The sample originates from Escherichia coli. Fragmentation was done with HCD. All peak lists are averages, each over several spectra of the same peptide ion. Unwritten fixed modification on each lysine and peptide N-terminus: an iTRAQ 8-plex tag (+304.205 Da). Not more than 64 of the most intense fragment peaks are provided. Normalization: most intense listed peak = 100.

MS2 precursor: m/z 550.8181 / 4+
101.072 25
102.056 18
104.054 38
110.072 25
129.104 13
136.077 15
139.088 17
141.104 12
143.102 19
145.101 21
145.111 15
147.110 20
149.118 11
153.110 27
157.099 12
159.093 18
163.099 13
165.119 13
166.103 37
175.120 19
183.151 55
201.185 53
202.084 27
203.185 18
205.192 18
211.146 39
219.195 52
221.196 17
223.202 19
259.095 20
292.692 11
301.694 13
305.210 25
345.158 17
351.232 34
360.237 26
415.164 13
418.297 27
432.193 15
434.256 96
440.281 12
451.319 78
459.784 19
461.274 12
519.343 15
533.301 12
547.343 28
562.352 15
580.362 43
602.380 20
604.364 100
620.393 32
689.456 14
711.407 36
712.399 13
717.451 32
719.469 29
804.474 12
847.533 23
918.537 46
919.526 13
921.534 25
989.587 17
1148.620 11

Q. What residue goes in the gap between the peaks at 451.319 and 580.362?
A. The gap is 129.043, which matches glutamate (E), residue mass 129.043.

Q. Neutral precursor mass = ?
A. A neutral mass of 2199.243 Da follows from (m/z − 1.00728) × 4.

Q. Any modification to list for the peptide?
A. No, none to report.

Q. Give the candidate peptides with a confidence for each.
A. EIGISNFTIPLMEK
Certainty: near certain, 99%

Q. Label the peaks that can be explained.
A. 102.056 immonium E, 104.054 immonium M, 305.210 whole tag, 434.256 b1, 451.319 y1, 461.274 y5^2+, 519.343 a2, 547.343 b2, 562.352 y2-H2O, 580.362 y2, 604.364 b3, 689.456 a4, 711.407 y3, 712.399 y3 M+1, 717.451 b4, 804.474 b5, 918.537 b6, 919.526 b6 M+1, 921.534 y5, 1148.620 b8-H2O

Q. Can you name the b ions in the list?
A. b1, b2, b3, b4, b5 and b6.

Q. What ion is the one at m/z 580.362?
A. m/z 580.362 corresponds to y2, i.e. the last 2 residues (EK), charge 1+.

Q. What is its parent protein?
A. Methylglyoxal reductase DkgB (dkgB, P30863), residues 125 to 138.

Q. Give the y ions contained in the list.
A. y1, y2, y3 and y5.